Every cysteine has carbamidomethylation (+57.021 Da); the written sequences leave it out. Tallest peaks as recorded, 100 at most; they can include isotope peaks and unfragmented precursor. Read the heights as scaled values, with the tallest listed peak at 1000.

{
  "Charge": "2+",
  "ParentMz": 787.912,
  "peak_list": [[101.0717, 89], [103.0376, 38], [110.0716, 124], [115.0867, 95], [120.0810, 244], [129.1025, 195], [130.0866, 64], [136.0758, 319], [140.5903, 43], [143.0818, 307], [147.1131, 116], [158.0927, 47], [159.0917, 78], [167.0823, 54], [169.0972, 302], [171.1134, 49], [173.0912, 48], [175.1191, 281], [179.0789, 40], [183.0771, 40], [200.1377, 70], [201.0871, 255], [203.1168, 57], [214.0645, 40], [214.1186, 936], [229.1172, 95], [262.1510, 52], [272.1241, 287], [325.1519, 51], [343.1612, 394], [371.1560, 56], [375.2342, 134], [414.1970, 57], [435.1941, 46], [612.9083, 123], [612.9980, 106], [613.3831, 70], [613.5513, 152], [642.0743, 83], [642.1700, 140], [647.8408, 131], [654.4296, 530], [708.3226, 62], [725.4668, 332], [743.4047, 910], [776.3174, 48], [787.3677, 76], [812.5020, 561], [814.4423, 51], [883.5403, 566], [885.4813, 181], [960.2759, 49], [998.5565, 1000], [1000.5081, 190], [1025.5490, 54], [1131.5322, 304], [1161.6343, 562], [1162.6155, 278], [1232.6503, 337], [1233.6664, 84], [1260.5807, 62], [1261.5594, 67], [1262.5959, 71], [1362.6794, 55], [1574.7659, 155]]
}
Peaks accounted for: 175.12 y1 +R, 654.43 y6, 725.47 y7 +A, 812.50 y8 +S, 883.54 y9 +A, 998.56 y10 +D, 1161.63 y11 +Y, 1232.65 y12 +A, 143.08 b2 +AA, 214.12 b3 +A, 343.16 b4 +E, 414.20 b5 +A, 158.09 y1-NH3, 325.15 b4-H2O, 115.09 a2, 173.09 AE-CO internal, 183.08 AE-H2O internal, 201.09 AE internal, 272.12 AAE internal, 136.08 Imm-Y
Candidate peptides:
  AAAEAYDASAGPLLVR (0.99)
Calculated monoisotopic mass: 1573.8100 Da; Share of listed intensity explained: 56%; Backbone bonds with an ion: 10 of 15; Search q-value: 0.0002; From protein: Alanine--tRNA ligase (Tb06.3D8.610, Q583T3); Taxon: Trypanosoma brucei

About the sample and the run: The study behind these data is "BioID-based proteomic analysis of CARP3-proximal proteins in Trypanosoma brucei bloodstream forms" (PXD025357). Taxonomy: Trypanosoma brucei. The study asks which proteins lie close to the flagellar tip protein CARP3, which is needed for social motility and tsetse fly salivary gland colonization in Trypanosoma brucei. Proteins were cut into peptides with trypsin. Spectrometer: Q Exactive. The software merged each recognised isotope cluster into one peak at charge 1.